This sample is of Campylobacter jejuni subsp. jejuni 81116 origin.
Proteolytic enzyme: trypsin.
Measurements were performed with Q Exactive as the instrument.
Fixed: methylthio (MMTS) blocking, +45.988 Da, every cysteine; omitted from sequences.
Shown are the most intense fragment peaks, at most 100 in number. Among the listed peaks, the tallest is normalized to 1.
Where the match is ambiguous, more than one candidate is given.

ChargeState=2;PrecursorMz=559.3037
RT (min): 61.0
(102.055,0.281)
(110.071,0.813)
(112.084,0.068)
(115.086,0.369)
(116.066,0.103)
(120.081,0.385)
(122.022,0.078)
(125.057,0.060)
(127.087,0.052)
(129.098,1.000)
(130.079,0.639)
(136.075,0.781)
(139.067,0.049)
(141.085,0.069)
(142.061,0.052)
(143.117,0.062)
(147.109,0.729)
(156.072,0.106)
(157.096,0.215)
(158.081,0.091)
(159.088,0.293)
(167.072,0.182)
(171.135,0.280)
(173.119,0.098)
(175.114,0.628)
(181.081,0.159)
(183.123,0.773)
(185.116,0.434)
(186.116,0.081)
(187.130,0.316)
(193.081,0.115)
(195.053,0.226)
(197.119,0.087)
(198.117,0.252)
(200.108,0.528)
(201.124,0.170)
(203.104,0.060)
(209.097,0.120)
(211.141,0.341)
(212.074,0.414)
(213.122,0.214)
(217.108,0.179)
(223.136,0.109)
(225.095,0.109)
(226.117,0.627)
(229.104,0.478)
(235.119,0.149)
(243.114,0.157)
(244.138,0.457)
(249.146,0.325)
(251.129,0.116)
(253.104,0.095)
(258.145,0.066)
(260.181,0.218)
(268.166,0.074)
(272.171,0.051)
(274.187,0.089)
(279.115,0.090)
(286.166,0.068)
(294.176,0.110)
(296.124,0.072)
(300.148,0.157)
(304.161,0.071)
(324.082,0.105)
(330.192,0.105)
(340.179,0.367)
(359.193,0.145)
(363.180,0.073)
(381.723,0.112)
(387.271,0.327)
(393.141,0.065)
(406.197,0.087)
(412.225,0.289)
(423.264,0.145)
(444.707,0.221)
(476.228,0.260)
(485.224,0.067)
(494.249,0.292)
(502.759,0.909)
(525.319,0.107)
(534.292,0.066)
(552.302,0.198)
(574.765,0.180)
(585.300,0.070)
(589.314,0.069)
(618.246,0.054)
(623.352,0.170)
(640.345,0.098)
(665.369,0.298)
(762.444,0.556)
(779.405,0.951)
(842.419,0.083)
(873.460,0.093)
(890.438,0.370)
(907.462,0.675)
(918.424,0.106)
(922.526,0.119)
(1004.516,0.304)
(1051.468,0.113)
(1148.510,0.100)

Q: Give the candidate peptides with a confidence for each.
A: IPQNYDIVR (prob. 99%)

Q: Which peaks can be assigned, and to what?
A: 274.187: y2 | 387.271: y3 | 665.369: y5 | 779.405: y6 | 907.462: y7 | 1004.516: y8 | 502.759: y8(2+) | 211.141: b2 | 890.438: y7-NH3 | 494.249: y8-NH3(2+) | 393.141: int NYD | 136.075: Y immonium

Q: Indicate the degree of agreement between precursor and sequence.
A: Theory gives m/z 559.3037; the error is then +0.1 ppm.

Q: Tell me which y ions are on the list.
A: y2, y3, y5, y6, y7 and y8.

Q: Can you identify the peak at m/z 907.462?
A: The peak at m/z 907.462 comes from y7, that is, the last 7 residues (QNYDIVR), charge 1+.